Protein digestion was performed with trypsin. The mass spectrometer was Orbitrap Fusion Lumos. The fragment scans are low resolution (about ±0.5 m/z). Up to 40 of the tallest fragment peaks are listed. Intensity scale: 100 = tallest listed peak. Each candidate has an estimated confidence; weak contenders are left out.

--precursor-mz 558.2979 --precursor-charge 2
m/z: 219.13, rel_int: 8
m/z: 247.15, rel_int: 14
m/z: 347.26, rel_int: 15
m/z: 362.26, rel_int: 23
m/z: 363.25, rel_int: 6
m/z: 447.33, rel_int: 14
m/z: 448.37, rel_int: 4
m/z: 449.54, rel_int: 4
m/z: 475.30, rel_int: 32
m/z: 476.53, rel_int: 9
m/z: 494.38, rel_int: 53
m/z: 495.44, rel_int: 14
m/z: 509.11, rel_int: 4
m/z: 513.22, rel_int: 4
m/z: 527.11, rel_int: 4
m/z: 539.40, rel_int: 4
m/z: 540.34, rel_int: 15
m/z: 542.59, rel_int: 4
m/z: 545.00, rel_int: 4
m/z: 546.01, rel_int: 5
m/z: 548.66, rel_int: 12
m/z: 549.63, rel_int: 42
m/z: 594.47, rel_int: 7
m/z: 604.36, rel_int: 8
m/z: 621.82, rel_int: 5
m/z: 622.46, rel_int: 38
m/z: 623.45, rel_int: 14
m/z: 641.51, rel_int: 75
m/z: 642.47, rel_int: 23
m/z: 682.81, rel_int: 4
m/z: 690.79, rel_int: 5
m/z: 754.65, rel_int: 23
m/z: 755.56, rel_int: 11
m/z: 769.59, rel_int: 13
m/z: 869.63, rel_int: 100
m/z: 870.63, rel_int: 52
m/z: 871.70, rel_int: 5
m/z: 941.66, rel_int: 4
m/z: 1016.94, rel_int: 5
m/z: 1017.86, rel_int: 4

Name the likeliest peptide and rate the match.
VFDLFFTAR
Estimated probability: 0.99

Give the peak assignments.
y(7) 869.63, y(5) 641.51, y(4) 494.38, precursor-H2O++ 549.63, b(5) 622.46, b(4) 475.30, y(6) 754.65, b(3) 362.26, y(5) iso1 642.47, y(3) 347.26, b(5) iso1 623.45, b(2) 247.15, a(4) 447.33, y(4) iso1 495.44, b(6) 769.59, y(6) iso1 755.56, a(2) 219.13, b(5)-H2O 604.36, a(5) 594.47, b(3) iso1 363.25, b(8) 941.66, y(8)++ 509.11

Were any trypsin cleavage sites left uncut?
The peptide contains none.

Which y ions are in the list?
y3, y4, y5, y6, y7 and y8.